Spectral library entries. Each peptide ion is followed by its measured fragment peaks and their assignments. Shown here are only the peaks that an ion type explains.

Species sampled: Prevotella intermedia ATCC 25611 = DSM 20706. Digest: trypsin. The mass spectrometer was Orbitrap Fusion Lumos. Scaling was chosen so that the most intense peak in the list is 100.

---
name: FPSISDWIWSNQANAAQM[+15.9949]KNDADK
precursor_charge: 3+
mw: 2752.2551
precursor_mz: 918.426
masses: [120.080, 129.102, 130.086, 147.113, 157.097, 159.091, 167.081, 173.128, 185.092, 201.123, 202.082, 217.133, 243.109, 245.128, 262.140, 272.176, 274.118, 280.166, 298.176, 300.171, 302.113, 314.149, 330.141, 332.160, 333.177, 371.135, 385.208, 389.146, 401.179, 417.250, 427.234, 445.245, 448.204, 500.235, 502.230, 516.220, 562.247, 611.281, 647.303, 686.314, 690.341, 773.378, 779.365, 805.388, 811.364, 815.373, 833.382, 837.377, 869.402, 872.404, 895.892, 901.439, 904.404, 928.454, 929.452, 946.465, 948.413, 960.946, 965.434, 972.472, 1036.471, 1043.510, 1107.507, 1132.545, 1155.014, 1155.516, 1157.552, 1204.530, 1211.562, 1221.551, 1228.588, 1255.071, 1292.587, 1557.723, 1621.717, 1743.797, 1807.796]
heights: [55, 22, 19, 33, 13, 100, 17, 18, 36, 12, 13, 59, 16, 51, 31, 14, 12, 23, 21, 22, 16, 65, 16, 53, 33, 11, 17, 59, 11, 25, 22, 12, 19, 39, 38, 14, 40, 13, 28, 27, 37, 31, 12, 21, 15, 21, 30, 30, 15, 24, 14, 20, 44, 19, 21, 50, 13, 13, 23, 38, 51, 28, 33, 15, 16, 31, 40, 13, 15, 39, 34, 15, 32, 17, 19, 15, 13]
annotation: ["immonium F", "y(1)-H2O", "y(1)-NH3", "y(1)", "internal-PS-CO", "immonium W", "internal-PS-H2O", "internal-SI-CO", "internal-PS", "internal-SI", "internal-SN", "a(2)", "internal-NQ", "b(2)", "y(2)", "internal-WI-CO", "internal-WS", "internal-PSI-H2O", "internal-PSI", "internal-WI", "internal-DW", "b(3)-H2O", "internal-SNQ", "b(3)", "y(3)", "internal-SDW-H2O", "internal-PSIS", "internal-SDW", "internal-SNQA", "a(4)", "b(4)-H2O", "b(4)", "y(4)", "internal-PSISD", "internal-ISDW", "internal-WSNQ", "y(5)", "y(11) 2+", "b(6)", "internal-PSISDW", "y(6)", "y(7)-CH4SO", "y(15)-CH4SO 2+", "a(7)", "y(15) 2+", "b(7)-H2O", "b(7)", "y(7)", "y(23) 3+", "y(16)-CH4SO 2+", "y(16)-NH3 2+", "y(8)-CH4SO", "y(16) 2+", "b(8)-H2O", "b(8)-H2O isotope", "b(8)", "y(8)-NH3", "y(17) 2+", "y(8)", "y(9)-CH4SO", "y(9)", "y(10)-CH4SO", "y(10)", "b(9)", "y(20) 2+", "y(20) 2+ isotope", "y(11)-CH4SO", "y(11)-NH3", "y(21) 2+", "y(11)", "y(12)-CH4SO", "y(22) 2+", "y(12)", "y(15)-CH4SO", "y(15)", "y(16)-CH4SO", "y(16)"]
Certainty: 99%

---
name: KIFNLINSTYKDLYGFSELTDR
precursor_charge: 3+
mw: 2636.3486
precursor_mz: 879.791
masses: [120.080, 136.076, 175.119, 200.139, 228.134, 242.187, 249.160, 262.119, 277.155, 292.165, 341.218, 375.203, 389.255, 391.197, 486.272, 488.287, 504.279, 588.387, 599.354, 616.380, 633.321, 710.885, 712.442, 719.391, 720.353, 729.464, 867.422, 897.925, 906.432, 924.442, 954.952, 955.453, 1011.497, 1068.037, 1087.505, 1125.060, 1125.559, 1177.632, 1190.083, 1194.646, 1198.591, 1200.587, 1255.132, 1315.616, 1443.710, 1606.787, 1794.857]
heights: [15, 29, 30, 6, 5, 6, 10, 19, 11, 5, 6, 24, 10, 8, 8, 13, 14, 5, 7, 10, 10, 6, 7, 26, 24, 12, 19, 6, 7, 100, 10, 14, 19, 8, 88, 9, 15, 7, 6, 13, 38, 42, 8, 58, 20, 11, 7]
annotation: ["immonium F", "immonium Y", "y(1)", "internal-NL-CO", "internal-NL", "b(2)", "internal-LY-CO", "internal-FN", "internal-LY", "internal-YK", "internal-NLI", "internal-IFN", "b(3)", "y(3)", "b(4)-NH3", "internal-IFNL", "y(4)", "a(5)", "b(5)-NH3", "b(5)", "y(5)", "b(12)-NH3 2+", "b(6)-NH3", "b(12) 2+", "y(6)", "b(6)", "y(7)", "y(15) 2+", "y(8)-H2O", "y(8)", "y(16) 2+", "y(16) 2+ isotope", "y(17) 2+", "y(18) 2+", "y(9)", "y(19) 2+", "y(19) 2+ isotope", "b(10)-NH3", "y(20)-NH3 2+", "b(10)", "y(20) 2+", "y(10)", "y(21) 2+", "y(11)", "y(12)", "y(13)", "y(15)"]
Certainty: 99%

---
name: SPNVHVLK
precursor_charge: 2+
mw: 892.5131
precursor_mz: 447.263
masses: [84.080, 86.096, 87.055, 110.071, 129.102, 130.086, 147.113, 157.097, 185.092, 260.197, 299.135, 311.170, 350.220, 351.177, 359.267, 395.233, 403.748, 450.244, 496.324, 507.265, 535.262, 547.298, 595.393, 634.328, 660.385, 709.436, 747.416, 806.490]
heights: [26, 72, 8, 31, 100, 42, 82, 51, 24, 32, 6, 6, 7, 25, 8, 10, 73, 20, 32, 7, 7, 10, 25, 14, 10, 41, 8, 12]
annotation: ["immonium K-NH3", "immonium L/I", "immonium N", "immonium H", "y(1)-H2O", "y(1)-NH3", "y(1)", "a(2)", "b(2)", "y(2)", "b(3)", "internal-PNV", "internal-HVL", "internal-NVH", "y(3)", "y(7)-NH3 2+", "y(7) 2+", "internal-NVHV", "y(4)", "a(5)", "b(5)", "internal-PNVHV", "y(5)", "b(6)", "internal-PNVHVL", "y(6)", "b(7)", "y(7)"]
Certainty: 99%

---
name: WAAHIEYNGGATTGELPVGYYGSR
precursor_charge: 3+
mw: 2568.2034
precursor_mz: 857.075
masses: [110.070, 136.076, 185.092, 187.073, 197.128, 203.103, 209.102, 243.134, 254.150, 258.124, 280.139, 288.120, 302.147, 319.173, 401.196, 417.214, 438.224, 449.725, 465.213, 466.221, 482.237, 506.268, 521.744, 541.246, 541.742, 550.253, 577.262, 579.305, 585.770, 627.289, 636.295, 645.301, 677.814, 684.313, 702.322, 706.324, 708.348, 770.846, 771.346, 801.390, 871.410, 880.432, 881.421, 898.443, 968.433, 985.455, 1011.527, 1042.475, 1082.473, 1099.497, 1140.569, 1153.510, 1170.534, 1197.591, 1253.571, 1271.582, 1298.638, 1399.685, 1558.692, 1671.777]
heights: [2, 4, 4, 3, 4, 2, 1, 2, 3, 2, 1, 5, 1, 3, 1, 2, 2, 10, 2, 6, 6, 2, 2, 2, 2, 3, 1, 7, 2, 3, 2, 3, 4, 1, 26, 3, 7, 1, 2, 10, 5, 3, 5, 100, 1, 5, 13, 3, 2, 7, 5, 2, 11, 13, 2, 3, 6, 2, 4, 2]
annotation: ["immonium H", "immonium Y", "internal-TT-H2O", "internal-GE", "internal-PV", "internal-TT", "internal-AH", "internal-IE", "internal-PVG", "b(2)", "internal-AAH", "internal-TGE", "y(3)-NH3", "y(3)", "y(7) 2+", "internal-PVGY", "a(4)", "y(8) 2+", "y(4)-NH3", "b(4)", "y(4)", "y(9) 2+", "b(9) 2+", "b(10)-H2O 2+", "b(10)-NH3 2+", "b(10) 2+", "b(11)-NH3 2+", "b(5)", "b(11) 2+", "y(5)-H2O", "b(12) 2+", "y(5)", "b(13)-H2O 2+", "y(6)-H2O", "y(6)", "b(14)-H2O 2+", "b(6)", "b(15)-H2O 2+", "b(15)-H2O 2+ isotope", "y(7)", "b(7)", "y(8)-H2O", "y(8)-NH3", "y(8)", "b(8)-NH3", "b(8)", "y(9)", "b(9)", "b(10)-NH3", "b(10)", "y(10)", "b(11)-NH3", "b(11)", "y(11)", "b(12)-H2O", "b(12)", "y(12)", "y(13)", "b(15)", "b(16)"]
Certainty: 99%